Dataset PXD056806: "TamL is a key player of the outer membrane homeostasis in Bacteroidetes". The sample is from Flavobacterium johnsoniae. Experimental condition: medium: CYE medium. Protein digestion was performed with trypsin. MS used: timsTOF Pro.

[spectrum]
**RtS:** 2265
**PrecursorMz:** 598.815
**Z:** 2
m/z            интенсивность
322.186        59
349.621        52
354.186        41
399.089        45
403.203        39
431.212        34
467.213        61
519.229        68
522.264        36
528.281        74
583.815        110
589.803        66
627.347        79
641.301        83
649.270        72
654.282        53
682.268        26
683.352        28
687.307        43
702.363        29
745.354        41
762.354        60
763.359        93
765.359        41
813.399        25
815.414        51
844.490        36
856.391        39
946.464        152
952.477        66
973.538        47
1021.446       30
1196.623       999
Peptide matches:
#1 HLAIIMDGNGR: 99%
Modified residues: none; Chemical formula: C50H85N17O15S; Calculated monoisotopic mass: 1195.6132 Da; Share of listed intensity explained: 47%; Bonds covered: 4 of 10; Neutral mass: 1195.615 Da; Order not fixed by the main ion series: H1-A3, M6-D7, G8-R11
Interpreted peaks:
- b3, 322.186
- y4, 403.203
- prec-H2O++, 589.803
- y6, 649.270
- y7, 762.354
- prec, 1196.623